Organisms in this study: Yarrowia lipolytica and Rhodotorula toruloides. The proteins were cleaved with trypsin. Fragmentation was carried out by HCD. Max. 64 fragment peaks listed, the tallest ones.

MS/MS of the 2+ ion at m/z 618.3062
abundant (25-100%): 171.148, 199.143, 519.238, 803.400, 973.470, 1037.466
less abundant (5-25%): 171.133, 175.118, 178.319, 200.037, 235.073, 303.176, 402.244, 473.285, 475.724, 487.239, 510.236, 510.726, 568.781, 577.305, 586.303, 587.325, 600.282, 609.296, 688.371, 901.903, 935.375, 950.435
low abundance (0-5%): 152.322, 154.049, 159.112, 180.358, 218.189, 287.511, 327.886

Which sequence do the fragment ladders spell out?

A precursor at m/z 618.3062 with charge 2+ means a neutral mass of 1234.598 Da.

The y series goes from the C-terminus, and its starting value is water plus a proton (19.018):
y1 175.118: +156.100 = R
y2 303.176: +128.058 = Q
y3 402.244: +99.068 = V
y4 473.285: +71.041 = A
y5 587.325: +114.040 = N
y6 688.371: +101.046 = T
y7 803.400: +115.029 = D
y8 950.435: +147.035 = M(+15.99)
y9 1037.466: +87.031 = S
The gap from the last y ion to the whole peptide (MH+) is 198.14, which corresponds to maybe V + V

From these steps alone: {198.14}SM[+15.9949]DTNAVQR.

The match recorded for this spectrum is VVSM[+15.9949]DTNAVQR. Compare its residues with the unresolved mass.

198.14: VV, 198.137 by calculation
Calculated mass 1234.598 Da; observed 1234.598 Da.

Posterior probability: 99%
Fragment matches: a2 = 171.15 | y1 = 175.12 | b2 = 199.14 | int SM[+15.9949] = 235.07 | y2 = 303.18 | y3 = 402.24 | y4 = 473.29 | y8 2+ = 475.72 | y9-CH4SO 2+ = 487.24 | y9-H2O 2+ = 510.24 | y9-NH3 2+ = 510.73 | y9 2+ = 519.24 | y10 2+ = 568.78 | precursor-CH4SO 2+ = 586.30 | y5 = 587.33 | precursor-H2O 2+ = 609.30 | y6 = 688.37 | y7 = 803.40 | y8 = 950.44 | y9-CH4SO = 973.47 | y9 = 1037.47